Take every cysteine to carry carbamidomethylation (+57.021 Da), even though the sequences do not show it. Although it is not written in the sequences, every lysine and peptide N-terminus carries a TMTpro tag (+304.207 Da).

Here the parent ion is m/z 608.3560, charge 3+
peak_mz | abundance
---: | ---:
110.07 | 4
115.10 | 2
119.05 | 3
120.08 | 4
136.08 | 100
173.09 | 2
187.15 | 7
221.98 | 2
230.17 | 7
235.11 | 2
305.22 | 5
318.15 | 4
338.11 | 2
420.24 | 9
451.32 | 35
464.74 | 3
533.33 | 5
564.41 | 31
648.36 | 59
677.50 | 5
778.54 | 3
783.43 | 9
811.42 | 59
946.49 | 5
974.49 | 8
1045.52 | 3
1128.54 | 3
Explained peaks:
136.08,Imm-Y
648.36,b_3+
811.42,b_4+
451.32,y_1+
564.41,y_2+
420.24,b_1+
783.43,a_4+
974.49,b_5+
677.50,y_3+
946.49,a_5+
533.33,b_2+
305.22,cleaved tag
1045.52,b_6+
1128.54,b_7-H2O+
778.54,y_4+
173.09,int AT
235.11,int YA
Putative IDs: {"DLDYYATLLK": "99%"}
Mods: only the fixed ones | Precursor error: +4.8 ppm | Explained intensity: 90% | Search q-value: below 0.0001 | Source protein: AP-1 complex subunit beta-1 (Ap1b1, O35643) | Position in protein: 273-282 | Taxon: Mus musculus | Observed mass: 1822.046 Da

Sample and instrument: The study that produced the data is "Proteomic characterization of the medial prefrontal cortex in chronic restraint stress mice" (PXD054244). Taxon: Mus musculus. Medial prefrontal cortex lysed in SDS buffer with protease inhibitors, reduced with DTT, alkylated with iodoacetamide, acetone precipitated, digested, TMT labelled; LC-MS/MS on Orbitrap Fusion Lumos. Sample conditions: material: medial prefrontal cortex. The protease here was trypsin. Acquired on Orbitrap Fusion Lumos.